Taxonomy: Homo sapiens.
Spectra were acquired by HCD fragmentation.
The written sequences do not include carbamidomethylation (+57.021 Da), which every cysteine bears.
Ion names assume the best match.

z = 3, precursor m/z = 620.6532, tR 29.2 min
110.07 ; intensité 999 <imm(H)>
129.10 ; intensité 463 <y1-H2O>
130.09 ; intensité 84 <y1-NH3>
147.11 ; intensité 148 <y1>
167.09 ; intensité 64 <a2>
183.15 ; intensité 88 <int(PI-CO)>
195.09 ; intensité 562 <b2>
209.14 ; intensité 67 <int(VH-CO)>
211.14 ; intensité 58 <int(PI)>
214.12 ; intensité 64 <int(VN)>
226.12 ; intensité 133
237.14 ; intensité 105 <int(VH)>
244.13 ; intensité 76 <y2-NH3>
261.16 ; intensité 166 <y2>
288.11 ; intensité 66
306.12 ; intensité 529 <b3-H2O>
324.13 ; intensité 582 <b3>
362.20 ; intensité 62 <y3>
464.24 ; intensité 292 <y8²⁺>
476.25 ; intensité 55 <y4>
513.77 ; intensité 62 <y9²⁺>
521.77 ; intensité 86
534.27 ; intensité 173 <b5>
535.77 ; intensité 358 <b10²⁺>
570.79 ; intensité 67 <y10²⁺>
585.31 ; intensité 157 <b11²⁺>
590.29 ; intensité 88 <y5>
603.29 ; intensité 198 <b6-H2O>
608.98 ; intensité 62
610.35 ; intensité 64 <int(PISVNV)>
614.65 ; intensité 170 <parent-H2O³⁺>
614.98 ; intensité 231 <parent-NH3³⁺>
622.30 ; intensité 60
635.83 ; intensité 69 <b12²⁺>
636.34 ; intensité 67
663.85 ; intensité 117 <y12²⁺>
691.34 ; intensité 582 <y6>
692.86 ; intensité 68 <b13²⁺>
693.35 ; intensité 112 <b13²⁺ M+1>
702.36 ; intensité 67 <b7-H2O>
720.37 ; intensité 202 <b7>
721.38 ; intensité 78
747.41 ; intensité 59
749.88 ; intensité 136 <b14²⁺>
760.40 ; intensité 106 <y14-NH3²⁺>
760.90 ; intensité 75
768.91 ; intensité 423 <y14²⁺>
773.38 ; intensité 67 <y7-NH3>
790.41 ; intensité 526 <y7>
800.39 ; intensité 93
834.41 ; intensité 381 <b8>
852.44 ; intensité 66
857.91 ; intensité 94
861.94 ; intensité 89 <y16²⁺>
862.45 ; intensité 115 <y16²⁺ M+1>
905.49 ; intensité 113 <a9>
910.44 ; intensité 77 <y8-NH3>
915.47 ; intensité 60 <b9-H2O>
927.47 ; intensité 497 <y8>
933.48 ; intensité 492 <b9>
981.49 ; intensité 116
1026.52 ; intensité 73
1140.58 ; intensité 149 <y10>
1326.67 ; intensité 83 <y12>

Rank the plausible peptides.
HGEPISVNVHVTNNTNK
Chance of being right: 99%

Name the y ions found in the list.
y1, y2, y3, y4, y5, y6, y7, y8, y9, y10, y12, y14 and y16.

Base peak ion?
m/z 110.07, ion imm(H), the immonium ion of histidine.